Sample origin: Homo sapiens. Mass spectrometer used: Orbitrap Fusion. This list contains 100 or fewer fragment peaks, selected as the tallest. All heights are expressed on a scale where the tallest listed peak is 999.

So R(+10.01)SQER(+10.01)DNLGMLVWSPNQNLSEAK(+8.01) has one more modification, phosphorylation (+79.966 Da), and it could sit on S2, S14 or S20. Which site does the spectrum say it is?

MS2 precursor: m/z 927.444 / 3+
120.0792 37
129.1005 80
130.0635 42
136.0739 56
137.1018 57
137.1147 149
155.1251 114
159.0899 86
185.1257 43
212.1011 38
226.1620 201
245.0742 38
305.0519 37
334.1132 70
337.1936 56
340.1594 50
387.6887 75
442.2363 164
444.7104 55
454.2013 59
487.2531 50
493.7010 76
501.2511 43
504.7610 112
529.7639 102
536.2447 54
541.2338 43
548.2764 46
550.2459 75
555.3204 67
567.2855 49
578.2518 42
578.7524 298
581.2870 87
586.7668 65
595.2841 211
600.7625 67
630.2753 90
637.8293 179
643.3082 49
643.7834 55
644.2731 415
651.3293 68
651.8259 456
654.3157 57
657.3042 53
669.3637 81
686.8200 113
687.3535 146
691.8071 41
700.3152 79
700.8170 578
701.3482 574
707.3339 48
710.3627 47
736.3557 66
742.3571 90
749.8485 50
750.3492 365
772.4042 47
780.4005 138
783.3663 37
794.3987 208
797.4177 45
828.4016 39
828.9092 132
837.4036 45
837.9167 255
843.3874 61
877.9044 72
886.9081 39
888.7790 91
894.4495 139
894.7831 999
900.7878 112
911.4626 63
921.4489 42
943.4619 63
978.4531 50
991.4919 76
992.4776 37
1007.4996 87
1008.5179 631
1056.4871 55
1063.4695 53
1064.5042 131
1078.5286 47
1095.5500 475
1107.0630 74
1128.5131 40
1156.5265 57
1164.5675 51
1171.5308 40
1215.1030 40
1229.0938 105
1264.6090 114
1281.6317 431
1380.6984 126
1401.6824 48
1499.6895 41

Assigned site S2: R(+10.01)S(+79.97)QER(+10.01)DNLGMLVWSPNQNLSEAK(+8.01). The fragment evidence, b11²⁺ at 700.8170, y10 at 1095.5500 and y11 at 1281.6317, agrees with S2 but not with S14. The evidence from b11²⁺ at 700.8170, y9 at 1008.5179 and y10 at 1095.5500 fits S2 and not S20.

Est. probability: 99%
Peaks accounted for:
155.1251 y1
226.1620 y2
442.2363 y4
555.3204 y5
669.3637 y6
797.4177 y7
911.4626 y8
1008.5179 y9
504.7610 y9²⁺
1095.5500 y10
548.2764 y10²⁺
1281.6317 y11
1380.6984 y12
334.1132 b2
493.7010 b7²⁺
550.2459 b8²⁺
578.7524 b9²⁺
644.2731 b10²⁺
700.8170 b11²⁺
1499.6895 b12
750.3492 b12²⁺
843.3874 b13²⁺
886.9081 b14²⁺
1056.4871 b17²⁺
137.1147 y1-H2O
337.1936 y3-H2O
780.4005 y7-NH3
894.4495 y8-NH3
991.4919 y9-NH3
1078.5286 y10-NH3
1264.6090 y11-NH3
1215.1030 y21-H2O²⁺
387.6887 b6-H3PO4²⁺
444.7104 b7-H3PO4²⁺
501.2511 b8-H3PO4²⁺
541.2338 b8-H2O²⁺
529.7639 b9-H3PO4²⁺
595.2841 b10-H3PO4²⁺
651.8259 b11-H3PO4²⁺
691.8071 b11-H2O²⁺
701.3482 b12-H3PO4²⁺
794.3987 b13-H3PO4²⁺
837.9167 b14-H3PO4²⁺
877.9044 b14-H2O²⁺
943.4619 b16-H3PO4²⁺
1007.4996 b17-H3PO4²⁺
1064.5042 b18-H3PO4²⁺
1164.5675 b20-H3PO4²⁺
1229.0938 b21-H3PO4²⁺
894.7831 prec-H3PO4³⁺
921.4489 prec-H2O³⁺
212.1011 PN internal
340.1594 PNQ internal
454.2013 PNQN internal
567.2855 PNQNL internal
654.3157 PNQNLS internal
159.0899 imm W